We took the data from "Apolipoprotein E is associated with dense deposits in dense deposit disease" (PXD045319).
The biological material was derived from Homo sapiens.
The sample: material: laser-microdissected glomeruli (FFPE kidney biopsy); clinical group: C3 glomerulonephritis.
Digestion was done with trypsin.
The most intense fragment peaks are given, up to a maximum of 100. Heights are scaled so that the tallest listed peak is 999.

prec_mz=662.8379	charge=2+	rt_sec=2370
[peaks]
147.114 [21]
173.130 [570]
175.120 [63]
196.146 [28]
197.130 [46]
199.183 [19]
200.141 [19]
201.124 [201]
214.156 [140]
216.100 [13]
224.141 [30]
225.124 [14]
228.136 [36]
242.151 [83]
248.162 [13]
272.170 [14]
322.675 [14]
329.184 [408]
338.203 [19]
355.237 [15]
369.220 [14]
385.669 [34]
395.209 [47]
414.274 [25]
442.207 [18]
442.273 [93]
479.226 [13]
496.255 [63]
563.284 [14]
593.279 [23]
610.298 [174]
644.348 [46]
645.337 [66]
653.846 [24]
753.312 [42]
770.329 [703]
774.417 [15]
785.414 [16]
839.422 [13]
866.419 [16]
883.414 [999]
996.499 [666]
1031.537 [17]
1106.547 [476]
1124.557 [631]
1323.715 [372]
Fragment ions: 883.414 (y7), 770.329 (y6), 996.499 (y8), 1124.557 (y9), 173.130 (a2), 1106.547 (y9-H2O), 329.184 (b3), 201.124 (b2), 610.298 (y5), 214.156 (int(QI-CO)), 442.273 (b4), 242.151 (int(QI)), 175.120 (y1), 496.255 (y4), 395.209 (y3), 228.136 (int(VQ)), 385.669 (y6++), 414.274 (a4), 200.141 (int(VQ-CO)), 442.207 (y7++), 355.237 (int(QII)), 479.226 (y4-NH3), 216.100 (int(NT))
Top candidate: TVQIIC[+57.0215]NTGYR
Match probability: 0.99
Mods: carbamidomethylation on C6
Elemental formula: C56H93N17O18S
Calculated mass: 1323.6605 Da
Cleavages seen: 8 of 10
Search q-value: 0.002